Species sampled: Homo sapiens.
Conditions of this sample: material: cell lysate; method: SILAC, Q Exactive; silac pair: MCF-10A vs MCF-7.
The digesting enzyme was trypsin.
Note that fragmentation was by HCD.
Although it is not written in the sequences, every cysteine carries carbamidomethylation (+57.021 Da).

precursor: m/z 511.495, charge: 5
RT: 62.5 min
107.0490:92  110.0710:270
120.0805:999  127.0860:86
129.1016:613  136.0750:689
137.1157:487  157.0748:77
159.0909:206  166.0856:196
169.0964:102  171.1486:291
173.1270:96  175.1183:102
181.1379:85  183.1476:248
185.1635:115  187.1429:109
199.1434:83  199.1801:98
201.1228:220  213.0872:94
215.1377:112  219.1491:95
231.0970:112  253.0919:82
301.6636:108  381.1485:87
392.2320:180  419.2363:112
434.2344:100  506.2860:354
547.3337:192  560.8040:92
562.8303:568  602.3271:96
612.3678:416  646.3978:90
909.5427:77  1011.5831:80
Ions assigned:
- y1 +R, 175.1183
- y3 +FP, 419.2363
- y4 +K, 547.3337
- y5 +V, 646.3978
- y6++ +H, 392.2320
- y8 +LD, 1011.5831
- y8++, 506.2860
- y9++ +I, 562.8303
- y10++ +V, 612.3678
- b2 +LT, 215.1377
- b11++, 560.8040
- a2, 187.1429
- internal-TV-CO, 173.1270
- internal-TV, 201.1228
- internal-DH, 253.0919
- H immonium, 110.0710
- F immonium, 120.0805
- Y immonium, 136.0750
Peptide: LTYKTVSGVNGPLVILDHVKFPR
P(correct): 90%
Calculated monoisotopic mass: 2552.4479 Da
Backbone bonds with an ion: 10 of 22
Protein: V-type proton ATPase subunit B, brain isoform (ATP6V1B2, P21281)
Residues: 45-67
Protein's organism: Homo sapiens
Order not shown by the fragments: L1-T2, Y3-G11, P12-L13, L16-D17, F21-P22